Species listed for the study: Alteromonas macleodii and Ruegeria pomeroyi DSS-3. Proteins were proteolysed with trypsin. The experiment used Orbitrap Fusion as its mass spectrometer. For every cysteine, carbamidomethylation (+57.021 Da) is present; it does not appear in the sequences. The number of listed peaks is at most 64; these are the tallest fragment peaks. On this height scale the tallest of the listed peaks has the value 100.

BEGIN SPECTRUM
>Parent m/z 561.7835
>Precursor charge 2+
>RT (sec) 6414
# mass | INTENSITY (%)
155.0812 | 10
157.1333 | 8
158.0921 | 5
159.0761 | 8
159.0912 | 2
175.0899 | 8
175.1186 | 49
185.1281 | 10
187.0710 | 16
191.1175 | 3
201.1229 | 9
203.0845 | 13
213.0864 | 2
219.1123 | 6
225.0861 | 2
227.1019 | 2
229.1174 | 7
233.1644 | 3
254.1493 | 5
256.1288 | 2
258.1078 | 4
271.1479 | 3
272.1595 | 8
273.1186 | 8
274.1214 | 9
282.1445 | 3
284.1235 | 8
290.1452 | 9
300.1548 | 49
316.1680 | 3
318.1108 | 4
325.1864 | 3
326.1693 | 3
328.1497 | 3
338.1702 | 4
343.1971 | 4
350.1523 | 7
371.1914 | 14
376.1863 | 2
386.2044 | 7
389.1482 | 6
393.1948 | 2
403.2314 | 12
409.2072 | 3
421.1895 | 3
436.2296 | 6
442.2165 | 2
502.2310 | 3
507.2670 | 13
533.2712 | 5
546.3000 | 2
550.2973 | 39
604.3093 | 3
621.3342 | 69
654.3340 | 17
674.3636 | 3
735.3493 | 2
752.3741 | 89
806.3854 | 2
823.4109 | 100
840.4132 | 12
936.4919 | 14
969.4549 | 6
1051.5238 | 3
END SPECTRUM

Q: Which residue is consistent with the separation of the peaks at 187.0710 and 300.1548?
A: Between the peaks lies a gap of 113.0838, matching leucine or isoleucine (L/I), for which the residue mass is 113.0841.

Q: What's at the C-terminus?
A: That is arginine (R).

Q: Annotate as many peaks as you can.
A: 157.1333 [internal IA-CO]; 158.0921 [y1-NH3]; 159.0761 [a2]; 175.0899 [internal AM-CO]; 175.1186 [y1]; 185.1281 [internal IA]; 187.0710 [b2]; 191.1175 [internal AF-CO]; 201.1229 [internal DI-CO]; 203.0845 [internal AM]; 219.1123 [internal AF]; 229.1174 [internal DI]; 272.1595 [a3]; 273.1186 [y2-NH3]; 274.1214 [internal AMA]; 282.1445 [b3-H2O]; 290.1452 [y2]; 300.1548 [b3]; 316.1680 [internal IAM]; 343.1971 [a4]; 350.1523 [internal MAF]; 371.1914 [b4]; 376.1863 [internal FLD]; 386.2044 [y3-NH3]; 403.2314 [y3]; 421.1895 [internal AMAF]; 502.2310 [b5]; 533.2712 [y4-NH3]; 550.2973 [y4]; 604.3093 [y5-NH3]; 621.3342 [y5]; 735.3493 [y6-NH3]; 752.3741 [y6]; 806.3854 [y7-NH3]; 823.4109 [y7]; 936.4919 [y8]; 1051.5238 [y9]

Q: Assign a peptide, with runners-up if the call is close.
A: ADIAMAFLDR
Estimated probability: 99%

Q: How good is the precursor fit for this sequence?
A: The m/z should be 561.7842 in theory, so the error is -1.3 ppm.

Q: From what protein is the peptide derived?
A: DUF427 domain-containing protein (SPO2858, Q5LPJ0, Ruegeria pomeroyi), residues 46 to 55.

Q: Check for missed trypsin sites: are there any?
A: It has none.